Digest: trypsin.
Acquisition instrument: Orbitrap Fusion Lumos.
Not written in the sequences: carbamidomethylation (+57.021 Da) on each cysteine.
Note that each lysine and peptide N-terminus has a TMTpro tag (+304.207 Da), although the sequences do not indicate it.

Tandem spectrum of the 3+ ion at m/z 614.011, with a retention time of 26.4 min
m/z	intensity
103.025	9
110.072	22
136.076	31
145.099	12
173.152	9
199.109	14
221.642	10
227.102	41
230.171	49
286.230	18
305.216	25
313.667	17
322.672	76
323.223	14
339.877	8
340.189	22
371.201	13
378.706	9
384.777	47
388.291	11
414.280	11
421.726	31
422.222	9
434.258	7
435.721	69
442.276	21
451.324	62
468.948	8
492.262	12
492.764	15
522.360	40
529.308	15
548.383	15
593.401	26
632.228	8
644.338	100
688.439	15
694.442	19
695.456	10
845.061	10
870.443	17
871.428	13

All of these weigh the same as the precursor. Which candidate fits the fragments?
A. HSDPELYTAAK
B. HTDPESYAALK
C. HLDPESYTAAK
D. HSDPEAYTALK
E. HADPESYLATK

A (HSDPELYTAAK).

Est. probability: 0.99
Assigned peaks: y_1 at 451.324 | y_2 at 522.360 | y_3 at 593.401 | y_4 at 694.442 | b_1 at 442.276 | b_1^2 at 221.642 | b_2 at 529.308 | b_3 at 644.338 | b_3^2 at 322.672 | b_4^2 at 371.201 | b_5 at 870.443 | b_5^2 at 435.721 | b_6^2 at 492.262 | b_3-18^2 at 313.667 | a_1 at 414.280 | int. PE-28 at 199.109 | int. PE at 227.102 | int. PEL at 340.189 | H immonium at 110.072 | Y immonium at 136.076 | cleaved tag at 305.216